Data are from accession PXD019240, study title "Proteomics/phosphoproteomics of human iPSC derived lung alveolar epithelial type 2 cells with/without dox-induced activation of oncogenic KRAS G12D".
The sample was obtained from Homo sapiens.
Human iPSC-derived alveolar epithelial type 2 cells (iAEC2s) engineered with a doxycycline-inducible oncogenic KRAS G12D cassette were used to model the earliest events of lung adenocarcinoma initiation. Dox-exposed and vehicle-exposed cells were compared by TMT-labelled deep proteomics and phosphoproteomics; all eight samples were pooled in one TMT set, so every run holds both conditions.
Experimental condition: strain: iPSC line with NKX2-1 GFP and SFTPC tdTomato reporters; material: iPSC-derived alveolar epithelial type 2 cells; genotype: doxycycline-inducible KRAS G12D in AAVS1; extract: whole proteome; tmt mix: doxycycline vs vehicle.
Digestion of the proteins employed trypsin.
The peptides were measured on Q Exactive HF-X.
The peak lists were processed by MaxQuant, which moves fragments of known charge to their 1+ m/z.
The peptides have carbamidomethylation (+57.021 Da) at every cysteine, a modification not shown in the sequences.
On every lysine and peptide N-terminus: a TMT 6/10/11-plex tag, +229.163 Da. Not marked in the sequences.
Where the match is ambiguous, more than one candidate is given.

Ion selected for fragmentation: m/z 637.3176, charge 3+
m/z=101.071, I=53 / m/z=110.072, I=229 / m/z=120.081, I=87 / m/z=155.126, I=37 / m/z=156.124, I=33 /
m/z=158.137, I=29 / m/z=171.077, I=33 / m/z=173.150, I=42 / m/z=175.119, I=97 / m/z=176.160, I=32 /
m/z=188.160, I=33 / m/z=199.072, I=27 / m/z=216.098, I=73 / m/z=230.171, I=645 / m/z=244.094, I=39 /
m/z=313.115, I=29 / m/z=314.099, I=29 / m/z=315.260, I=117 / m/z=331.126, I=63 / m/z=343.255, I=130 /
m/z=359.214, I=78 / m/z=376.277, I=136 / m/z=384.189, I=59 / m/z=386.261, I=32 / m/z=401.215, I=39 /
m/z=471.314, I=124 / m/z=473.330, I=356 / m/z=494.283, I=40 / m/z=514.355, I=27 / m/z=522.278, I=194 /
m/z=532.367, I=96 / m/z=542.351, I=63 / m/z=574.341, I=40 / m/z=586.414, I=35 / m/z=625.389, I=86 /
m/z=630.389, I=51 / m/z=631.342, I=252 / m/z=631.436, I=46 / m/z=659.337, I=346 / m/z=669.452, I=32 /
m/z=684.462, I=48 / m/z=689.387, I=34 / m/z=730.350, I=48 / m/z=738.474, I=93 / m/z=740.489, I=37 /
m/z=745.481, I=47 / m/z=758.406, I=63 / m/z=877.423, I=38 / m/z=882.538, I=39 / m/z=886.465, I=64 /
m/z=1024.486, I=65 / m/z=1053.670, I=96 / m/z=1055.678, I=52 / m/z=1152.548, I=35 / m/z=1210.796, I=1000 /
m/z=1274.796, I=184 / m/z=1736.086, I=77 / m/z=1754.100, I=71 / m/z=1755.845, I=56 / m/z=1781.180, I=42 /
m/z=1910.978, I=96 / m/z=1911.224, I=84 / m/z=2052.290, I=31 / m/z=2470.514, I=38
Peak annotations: y1 = 175.12, y3 = 401.22, y6 = 730.35, y7 = 877.42, y8 = 1024.49, y9 = 1152.55, b1 = 359.21, b2 = 522.28, b3 = 659.34, b4 = 758.41, b5 = 886.47, y3-NH3 = 384.19, a2 = 494.28, a3 = 631.34, Imm-Q = 101.07, Imm-H = 110.07, Imm-F = 120.08, tag ion = 230.17
Suggested sequence: EYHVQFFSNQPER (secure, 99%)
Chemical formula: C84[13C]4H125N22[15N]O25; Calculated monoisotopic mass: 1908.9322 Da; Error: -0.6 ppm; Cleavages seen: 9 of 12; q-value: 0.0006; Protein match: Histone-lysine N-methyltransferase NSD3 (NSD3, Q9BZ95); Observed mass: 1908.931 Da